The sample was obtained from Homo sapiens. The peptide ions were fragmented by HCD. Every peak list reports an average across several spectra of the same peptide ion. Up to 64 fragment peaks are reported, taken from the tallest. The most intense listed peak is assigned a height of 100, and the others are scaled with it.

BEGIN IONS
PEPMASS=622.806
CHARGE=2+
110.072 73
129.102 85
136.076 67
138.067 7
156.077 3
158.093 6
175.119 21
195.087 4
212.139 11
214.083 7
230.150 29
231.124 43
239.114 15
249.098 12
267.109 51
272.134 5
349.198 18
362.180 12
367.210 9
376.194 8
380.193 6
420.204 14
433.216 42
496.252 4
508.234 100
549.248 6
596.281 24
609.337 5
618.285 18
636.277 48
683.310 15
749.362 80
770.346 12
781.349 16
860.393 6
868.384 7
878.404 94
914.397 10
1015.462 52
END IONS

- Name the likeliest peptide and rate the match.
  TKHEISEMNR - 99%

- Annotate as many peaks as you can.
  175.119 (y1), 420.204 (y3), 549.248 (y4), 636.277 (y5), 749.362 (y6), 878.404 (y7), 1015.462 (y8), 508.234 (y8++), 230.150 (b2), 367.210 (b3), 496.252 (b4), 609.337 (b5), 158.093 (y1-NH3), 272.134 (y2-NH3), 860.393 (y7-H2O), 212.139 (b2-H2O), 349.198 (b3-H2O), 239.114 (int HE-CO), 249.098 (int HE-H2O), 267.109 (int HE), 362.180 (int HEI-H2O), 380.193 (int HEI), 110.072 (imm(H))